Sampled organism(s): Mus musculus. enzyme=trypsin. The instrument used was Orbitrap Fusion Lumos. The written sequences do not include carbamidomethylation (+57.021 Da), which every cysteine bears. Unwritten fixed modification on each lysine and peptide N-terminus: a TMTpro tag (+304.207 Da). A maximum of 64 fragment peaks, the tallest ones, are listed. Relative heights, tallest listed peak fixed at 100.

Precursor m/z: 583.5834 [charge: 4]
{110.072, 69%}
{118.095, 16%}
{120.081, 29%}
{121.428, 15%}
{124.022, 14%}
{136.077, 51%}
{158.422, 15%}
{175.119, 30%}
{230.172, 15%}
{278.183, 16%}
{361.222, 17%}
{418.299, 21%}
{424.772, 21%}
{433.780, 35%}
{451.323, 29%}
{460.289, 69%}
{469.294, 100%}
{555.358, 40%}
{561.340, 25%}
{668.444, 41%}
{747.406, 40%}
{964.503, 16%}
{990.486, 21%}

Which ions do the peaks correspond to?
y1 +R at 175.119; y3 +VS at 361.222; y5 +SL at 561.340; y7 +GE at 747.406; y9 +NE at 990.486; b1 +L at 418.299; b2 +H at 555.358; b2++ at 278.183; b3 +L at 668.444; b5++ +PT at 433.780; b6++ +A at 469.294; b5-H2O++ at 424.772; b6-H2O++ at 460.289; H immonium at 110.072

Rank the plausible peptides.
LHLPTAPPPLNEGESLVSR - 0.99

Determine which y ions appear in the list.
y1, y3, y5, y7 and y9.

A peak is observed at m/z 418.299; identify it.
m/z 418.299 is labelled b1, which refers to the first residue (L), charge 1+.